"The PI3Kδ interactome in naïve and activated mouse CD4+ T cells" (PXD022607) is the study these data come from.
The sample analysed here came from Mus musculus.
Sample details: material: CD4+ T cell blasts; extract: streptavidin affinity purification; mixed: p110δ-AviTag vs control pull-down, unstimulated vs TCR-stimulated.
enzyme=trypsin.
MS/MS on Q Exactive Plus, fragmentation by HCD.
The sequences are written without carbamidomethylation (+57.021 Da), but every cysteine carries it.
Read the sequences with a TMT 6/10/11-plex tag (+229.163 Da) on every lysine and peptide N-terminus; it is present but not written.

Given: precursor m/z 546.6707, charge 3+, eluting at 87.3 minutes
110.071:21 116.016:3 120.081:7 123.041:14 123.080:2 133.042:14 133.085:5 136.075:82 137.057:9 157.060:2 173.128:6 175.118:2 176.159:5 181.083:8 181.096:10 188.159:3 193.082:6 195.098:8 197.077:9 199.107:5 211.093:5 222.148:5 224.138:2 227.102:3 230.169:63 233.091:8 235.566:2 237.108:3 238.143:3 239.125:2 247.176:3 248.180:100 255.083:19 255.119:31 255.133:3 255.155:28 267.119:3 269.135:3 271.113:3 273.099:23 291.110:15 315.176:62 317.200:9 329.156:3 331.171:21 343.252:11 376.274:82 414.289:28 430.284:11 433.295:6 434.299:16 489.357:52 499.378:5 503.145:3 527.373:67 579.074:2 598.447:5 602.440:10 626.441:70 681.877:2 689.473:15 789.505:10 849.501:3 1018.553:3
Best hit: LALVYCSLIK
Confidence in the match: almost certain, 99%
Chemical formula: C71[13C]8H134N14[15N]2O18S; Error: -5.4 ppm; Cleavages seen: 9 of 9; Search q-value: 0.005; From protein: Protein unc-13 homolog D (Unc13d, B2RUP2); Taxon: Mus musculus; Observed mass: 1636.990 Da; Order not fixed by the main ion series: none
Peak identities:
* 136.075 = imm. Y
* 376.274 = y1
* 626.441 = b4
* 527.373 = b3
* 230.169 = intact tag
* 489.357 = y2
* 414.289 = b2
* 689.473 = y4
* 133.042 = imm. C(cam)
* 343.252 = b1
* 789.505 = b5
* 602.440 = y3
* 499.378 = a3
* 598.447 = a4
* 849.501 = y5
* 1018.553 = b7-H2O